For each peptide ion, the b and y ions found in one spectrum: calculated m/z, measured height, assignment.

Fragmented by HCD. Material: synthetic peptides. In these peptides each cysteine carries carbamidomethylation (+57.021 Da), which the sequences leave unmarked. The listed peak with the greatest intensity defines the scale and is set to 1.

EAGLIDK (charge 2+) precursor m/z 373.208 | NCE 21
- 147.11 0.160 = y1
- 201.09 0.040 = b2
- 244.66 0.040 = y4^2
- 262.14 0.690 = y2
- 273.17 0.090 = y5^2
- 308.69 0.060 = y6^2
- 375.22 1.000 = y3
- 488.31 0.080 = y4
- 545.33 0.510 = y5
- 616.37 0.050 = y6

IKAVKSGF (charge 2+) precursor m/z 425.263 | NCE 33
- 166.09 0.340 = y1
- 223.11 0.050 = y2
- 242.19 0.090 = b2
- 310.14 0.040 = y3
- 313.22 0.040 = b3
- 368.72 0.540 = y7^2
- 412.29 0.020 = b4
- 438.23 0.660 = y4
- 537.30 0.290 = y5
- 608.34 1.000 = y6
- 736.44 0.340 = y7

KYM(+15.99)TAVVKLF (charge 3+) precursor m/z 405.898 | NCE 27
- 166.09 0.519 = y1
- 220.10 0.104 = b3^2
- 253.67 0.052 = y4^2
- 270.63 0.130 = b4^2
- 279.17 0.169 = y2
- 292.17 0.091 = b2
- 303.20 0.117 = y5^2
- 306.15 0.065 = b5^2
- 405.21 0.052 = b7^2
- 407.27 0.701 = y3
- 439.20 0.273 = b3
- 506.33 0.948 = y4
- 540.25 1.000 = b4
- 605.40 0.649 = y5
- 611.29 0.610 = b5
- 676.44 0.039 = y6
- 710.35 0.065 = b6
- 809.42 0.039 = b7

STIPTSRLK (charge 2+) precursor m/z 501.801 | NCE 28
- 147.11 0.020 = y1
- 189.09 0.130 = b2
- 302.17 0.020 = b3
- 351.22 0.570 = y6^2
- 407.76 0.150 = y7^2
- 503.33 0.020 = y4
- 604.38 0.050 = y5
- 701.43 1.000 = y6
- 814.51 0.040 = y7

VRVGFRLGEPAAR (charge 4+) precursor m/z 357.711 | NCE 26
- 175.12 0.150 = y1
- 207.63 0.200 = y4^2
- 239.15 0.050 = b6^3
- 246.16 0.360 = y2
- 256.18 0.020 = b2
- 295.85 0.020 = b8^3
- 317.19 0.370 = y3
- 338.87 0.010 = b9^3
- 358.22 0.250 = b6^2
- 412.27 0.020 = b4
- 414.25 0.220 = y4
- 414.76 0.020 = b7^2
- 443.27 0.480 = b8^2
- 443.59 0.030 = y12^3
- 507.80 1.000 = b9^2
- 537.30 0.010 = y10^2
- 556.32 0.060 = b10^2
- 559.34 0.020 = b5
- 627.36 0.010 = b12^2

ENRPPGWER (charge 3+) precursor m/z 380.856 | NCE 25
- 175.12 0.200 = y1
- 245.62 0.073 = y3^2
- 304.16 0.382 = y2
- 322.66 0.091 = y5^2
- 371.19 0.073 = y6^2
- 400.19 0.055 = b3
- 449.24 0.236 = y7^2
- 490.24 0.600 = y3
- 497.25 0.036 = b4
- 506.26 0.309 = y8^2
- 547.26 1.000 = y4
- 644.32 0.563 = y5
- 741.37 0.036 = y6

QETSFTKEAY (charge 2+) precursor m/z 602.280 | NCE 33
- 182.08 1.000 = y1
- 253.12 0.300 = y2
- 258.11 0.320 = b2
- 359.16 0.060 = b3
- 379.69 0.020 = y6^2
- 382.16 0.040 = y3
- 476.22 0.020 = b8^2
- 510.26 0.340 = y4
- 511.74 0.100 = b9^2
- 611.30 0.420 = y5
- 758.37 0.210 = y6
- 845.40 0.140 = y7
- 946.45 0.170 = y8
- 951.44 0.020 = b8
- 1022.48 0.040 = b9
- 1075.49 0.030 = y9

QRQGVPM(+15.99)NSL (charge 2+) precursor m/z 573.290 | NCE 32
- 132.10 0.050 = y1
- 219.13 0.080 = y2
- 285.17 0.050 = b2
- 333.18 0.030 = y3
- 333.69 0.050 = b6^2
- 407.21 0.050 = b7^2
- 464.23 0.030 = b8^2
- 470.25 0.060 = b4
- 480.21 0.020 = y4
- 507.74 0.040 = b9^2
- 569.32 1.000 = b5
- 577.27 0.340 = y5
- 666.37 0.020 = b6
- 813.40 0.090 = b7
- 927.45 0.040 = b8